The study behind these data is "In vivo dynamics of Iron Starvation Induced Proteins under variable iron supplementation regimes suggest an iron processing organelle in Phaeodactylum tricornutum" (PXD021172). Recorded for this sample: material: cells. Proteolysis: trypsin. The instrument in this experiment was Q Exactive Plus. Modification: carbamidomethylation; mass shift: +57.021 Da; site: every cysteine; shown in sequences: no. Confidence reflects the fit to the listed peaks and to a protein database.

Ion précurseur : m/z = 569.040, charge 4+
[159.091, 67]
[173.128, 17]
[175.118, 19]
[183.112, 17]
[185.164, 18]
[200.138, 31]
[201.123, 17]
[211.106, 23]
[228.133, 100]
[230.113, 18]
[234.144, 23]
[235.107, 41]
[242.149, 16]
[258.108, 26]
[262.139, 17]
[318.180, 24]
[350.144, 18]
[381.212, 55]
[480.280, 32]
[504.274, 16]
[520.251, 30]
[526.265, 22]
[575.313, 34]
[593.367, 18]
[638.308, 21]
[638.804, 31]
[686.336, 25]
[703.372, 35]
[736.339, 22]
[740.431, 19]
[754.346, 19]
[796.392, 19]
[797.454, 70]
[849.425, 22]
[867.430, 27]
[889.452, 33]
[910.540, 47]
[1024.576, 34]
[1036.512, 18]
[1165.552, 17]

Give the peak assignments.
mz,ion
262.139,y2 +DK
504.274,y4 +NK
575.313,y5 +A
703.372,y6 +Q
889.452,y7 +W
1036.512,y8 +F
1165.552,y9 +E
520.251,b5
754.346,b7 +FS
867.430,b8 +L
686.336,y6-NH3
638.308,y10-H2O^2
638.804,y10-NH3^2
736.339,b7-H2O
849.425,b8-H2O
350.144,internal-PDH
159.091,immonium W

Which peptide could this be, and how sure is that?
1) APDHVFSLIQEFWQANKDK - 99%

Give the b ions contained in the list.
b5, b7 and b8.

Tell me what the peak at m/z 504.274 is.
The peak at m/z 504.274 belongs to y4, i.e. the last 4 residues (NKDK), charge 1+.

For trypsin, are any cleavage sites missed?
Uncut after K17; total 1.

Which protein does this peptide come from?
Uncharacterized protein (PTTT1_LOCUS36189, A0A8J9TSK6), residues 94 to 112.